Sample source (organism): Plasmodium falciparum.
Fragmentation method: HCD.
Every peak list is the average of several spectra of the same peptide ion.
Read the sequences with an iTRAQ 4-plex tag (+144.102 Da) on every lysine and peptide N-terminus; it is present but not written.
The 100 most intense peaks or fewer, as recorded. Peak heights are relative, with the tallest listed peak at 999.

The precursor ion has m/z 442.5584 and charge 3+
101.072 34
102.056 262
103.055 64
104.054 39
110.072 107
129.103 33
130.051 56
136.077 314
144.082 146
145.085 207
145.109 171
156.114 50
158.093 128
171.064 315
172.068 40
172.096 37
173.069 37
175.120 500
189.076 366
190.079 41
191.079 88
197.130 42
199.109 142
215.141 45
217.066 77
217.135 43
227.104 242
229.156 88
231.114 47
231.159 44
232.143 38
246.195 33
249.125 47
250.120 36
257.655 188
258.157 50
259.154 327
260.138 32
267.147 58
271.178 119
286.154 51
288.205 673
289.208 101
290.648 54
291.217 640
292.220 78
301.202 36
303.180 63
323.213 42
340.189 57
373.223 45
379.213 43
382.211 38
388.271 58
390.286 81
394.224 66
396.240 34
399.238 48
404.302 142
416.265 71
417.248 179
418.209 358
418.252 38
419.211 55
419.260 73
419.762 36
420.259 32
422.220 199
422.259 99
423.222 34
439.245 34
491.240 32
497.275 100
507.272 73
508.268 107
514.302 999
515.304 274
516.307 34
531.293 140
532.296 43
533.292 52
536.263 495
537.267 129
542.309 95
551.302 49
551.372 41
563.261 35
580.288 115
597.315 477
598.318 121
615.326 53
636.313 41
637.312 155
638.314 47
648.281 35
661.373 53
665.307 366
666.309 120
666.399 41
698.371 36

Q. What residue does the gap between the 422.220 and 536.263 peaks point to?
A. A residue mass of 114.043, that of asparagine (N), matches the observed gap of 114.043.

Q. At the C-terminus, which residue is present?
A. That is arginine (R).

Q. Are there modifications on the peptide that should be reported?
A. No reportable modification.

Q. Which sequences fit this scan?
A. NYNEFPELR 99%

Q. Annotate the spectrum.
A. E immonium (102.056) | Y immonium (136.077) | cleaved tag (145.109) | y1-NH3 (158.093) | y1 (175.120) | int. PE-CO (199.109) | int. PE (227.104) | a1 (231.159) | y4 2+ (257.655) | y4 2+ M+1 (258.157) | b1 (259.154) | y2-NH3 (271.178) | y2 (288.205) | y2 M+1 (289.208) | int. PEL (340.189) | a2 (394.224) | y3-H2O (399.238) | y3 (417.248) | y3 M+1 (418.252) | b2 (422.220) | b2 M+1 (423.222) | y4-NH3 (497.275) | a3 (508.268) | y4 (514.302) | y4 M+1 (515.304) | y4 M+2 (516.307) | b3 (536.263) | b3 M+1 (537.267) | a4 (637.312) | a4 M+1 (638.314) | b4-NH3 (648.281) | y5 (661.373) | b4 (665.307) | b4 M+1 (666.309)

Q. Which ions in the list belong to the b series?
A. b1, b2, b3 and b4.

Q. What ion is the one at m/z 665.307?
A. The annotation at m/z 665.307 is b4, which stands for the first 4 residues (NYNE), charge 1+.

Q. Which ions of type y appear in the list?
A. y1, y2, y3, y4 and y5.